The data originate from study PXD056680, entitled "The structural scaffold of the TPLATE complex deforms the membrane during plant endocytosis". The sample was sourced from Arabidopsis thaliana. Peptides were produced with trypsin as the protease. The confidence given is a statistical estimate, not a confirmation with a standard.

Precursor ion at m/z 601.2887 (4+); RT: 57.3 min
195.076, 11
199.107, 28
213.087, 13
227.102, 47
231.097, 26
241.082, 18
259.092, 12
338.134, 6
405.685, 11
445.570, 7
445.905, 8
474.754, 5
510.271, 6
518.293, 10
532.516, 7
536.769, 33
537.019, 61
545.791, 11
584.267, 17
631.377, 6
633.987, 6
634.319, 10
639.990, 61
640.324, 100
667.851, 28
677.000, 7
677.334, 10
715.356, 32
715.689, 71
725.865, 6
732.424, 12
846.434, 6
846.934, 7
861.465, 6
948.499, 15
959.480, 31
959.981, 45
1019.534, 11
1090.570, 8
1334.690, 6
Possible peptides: {"EEPEPENKDPFAASETINKEK": "99%"}
PTMs: none
Precursor mass error: -1.2 ppm
Cleavages seen: 11 of 20
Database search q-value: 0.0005
Protein match: (thale cress) hypothetical protein (AXX17_At5g56720, A0A178UDG0)
Position in protein: 263-283
Neutral mass: 2401.126 Da
Order taken from the database: P3-E4, P5-E6, N7-D9, P10-F11, N18-K21
Peak annotations:
- a2, 231.097
- b2-H2O, 241.082
- b2, 259.092
- b3-H2O, 338.134
- y12+++, 445.570
- y12+++ 13C, 445.905
- y8++, 474.754
- y9++, 510.271
- y4, 518.293
- y19++++, 536.769
- y19++++ 13C, 537.019
- y10++, 545.791
- internal-PENKD, 584.267
- y5, 631.377
- y17+++, 639.990
- y17+++ 13C, 640.324
- y12++, 667.851
- y19+++, 715.356
- y19+++ 13C, 715.689
- y6, 732.424
- y15++, 846.434
- y15++ 13C, 846.934
- y7, 861.465
- y8, 948.499
- y17++, 959.480
- y17++ 13C, 959.981
- y9, 1019.534
- y10, 1090.570
- y12, 1334.690